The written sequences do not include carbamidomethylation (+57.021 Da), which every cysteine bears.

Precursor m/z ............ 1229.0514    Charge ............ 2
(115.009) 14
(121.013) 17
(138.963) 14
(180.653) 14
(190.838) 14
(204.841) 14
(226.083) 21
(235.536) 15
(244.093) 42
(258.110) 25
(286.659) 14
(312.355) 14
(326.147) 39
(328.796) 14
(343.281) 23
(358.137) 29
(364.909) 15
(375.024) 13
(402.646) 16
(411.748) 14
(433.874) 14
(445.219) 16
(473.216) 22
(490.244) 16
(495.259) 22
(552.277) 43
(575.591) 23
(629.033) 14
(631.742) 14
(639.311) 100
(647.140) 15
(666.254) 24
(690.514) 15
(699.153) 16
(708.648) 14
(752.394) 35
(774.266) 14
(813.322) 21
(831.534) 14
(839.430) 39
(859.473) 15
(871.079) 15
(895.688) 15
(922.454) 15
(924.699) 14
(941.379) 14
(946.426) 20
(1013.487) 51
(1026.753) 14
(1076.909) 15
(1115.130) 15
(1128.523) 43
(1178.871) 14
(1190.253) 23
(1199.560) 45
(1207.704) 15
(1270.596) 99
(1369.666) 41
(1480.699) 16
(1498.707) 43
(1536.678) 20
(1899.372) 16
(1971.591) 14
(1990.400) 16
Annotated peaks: b2-H2O = 226.08; b2 = 244.09; internal-QE = 258.11; internal-NPN = 326.15; b3 = 358.14; internal-PNNF = 473.22; y4 = 495.26; y5 = 552.28; y6 = 639.31; b6-NH3 = 666.25; y7 = 752.39; b7-NH3 = 813.32; y8 = 839.43; b8-NH3 = 941.38; y10 = 1013.49; y11 = 1128.52; y12 = 1199.56; y13 = 1270.60; y14 = 1369.67; y15-H2O = 1480.70; y15 = 1498.71
Top candidate: NENPNNFQEVAADSSSISGSNFK via the M+1 peak, probable
Mods: none
Chemical formula: C102H154N30O41
Monoisotopic mass: 2455.0888 Da
Share of listed intensity explained: 55%
Bonds covered: 13 of 22
From protein: Pancreatic triacylglycerol lipase (PNLIP, P16233)
Precursor neutral mass: 2456.088 Da (M+1 peak)
Residues the ladder does not order: N1-E2, P4-Q8, S20-K23

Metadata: Taxonomy: Homo sapiens. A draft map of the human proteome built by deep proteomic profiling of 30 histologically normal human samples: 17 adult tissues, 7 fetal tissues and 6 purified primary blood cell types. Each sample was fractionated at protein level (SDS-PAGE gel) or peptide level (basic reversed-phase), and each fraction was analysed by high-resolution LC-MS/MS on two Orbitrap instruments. Sample details: clinical group: histologically normal; time: adult; material: pancreas; extract: basic reversed-phase peptide fractionation; method: basic reversed-phase fractionation, LTQ Orbitrap Elite; fraction: 01. Fragmentation = HCD.